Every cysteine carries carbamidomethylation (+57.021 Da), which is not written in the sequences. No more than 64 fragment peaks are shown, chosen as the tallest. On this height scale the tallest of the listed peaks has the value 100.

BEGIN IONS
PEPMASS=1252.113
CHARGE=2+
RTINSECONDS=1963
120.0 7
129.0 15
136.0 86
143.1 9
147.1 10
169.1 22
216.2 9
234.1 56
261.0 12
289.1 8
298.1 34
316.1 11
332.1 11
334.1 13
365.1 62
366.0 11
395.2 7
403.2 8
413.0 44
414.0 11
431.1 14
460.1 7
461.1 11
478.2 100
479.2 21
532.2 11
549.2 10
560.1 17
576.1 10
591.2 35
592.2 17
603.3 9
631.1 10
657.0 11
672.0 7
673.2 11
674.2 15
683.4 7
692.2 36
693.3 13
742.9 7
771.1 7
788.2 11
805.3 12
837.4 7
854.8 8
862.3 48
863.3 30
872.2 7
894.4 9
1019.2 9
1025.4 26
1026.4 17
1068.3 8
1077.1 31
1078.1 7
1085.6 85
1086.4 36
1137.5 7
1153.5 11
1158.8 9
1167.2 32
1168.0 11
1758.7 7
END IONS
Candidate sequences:
  GIYPAEDFNNTQQYGLTILMSK	high, 99%
Monoisotopic mass: 2502.2101 Da; Intensity explained: 72%; Backbone bonds with an ion: 14 of 21; Source protein: Mitotic spindle assembly checkpoint protein MAD2A (mad2, Q9VRQ2); Position in protein: 36-57; Organism: Drosophila melanogaster; Neutral mass: 2502.211 Da
Assignments: 478.2 (y4) | 136.0 (imm(Y)) | 1085.6 (y19 2+) | 365.1 (y3) | 234.1 (y2) | 862.3 (y8) | 413.0 (b4-H2O) | 692.2 (y6) | 591.2 (y5) | 1167.2 (y20 2+) | 863.3 (y8 isotope) | 1025.4 (y9) | 479.2 (y4 isotope) | 1026.4 (y9 isotope) | 592.2 (y5 isotope) | 674.2 (y6-H2O) | 129.0 (y1-H2O) | 431.1 (b4) | 693.3 (y6 isotope) | 334.1 (b3) | 805.3 (y7) | 316.1 (b3-H2O) | 414.0 (b4-H2O isotope) | 788.2 (y7-NH3) | 461.1 (y4-NH3) | 1153.5 (y10) | 366.0 (y3 isotope) | 147.1 (y1) | 631.1 (b6) | 143.1 (a2) | 603.3 (a6) | 403.2 (a4) | 120.0 (imm(F)) | 460.1 (y4-H2O)

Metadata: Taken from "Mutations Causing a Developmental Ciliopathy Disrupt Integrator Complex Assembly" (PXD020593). The study's record names Drosophila melanogaster and Homo sapiens. Conditions of this sample: strain: S2. Cleaved with trypsin. These spectra were measured on Orbitrap Fusion. Expect fragment mass errors of up to 0.5 m/z.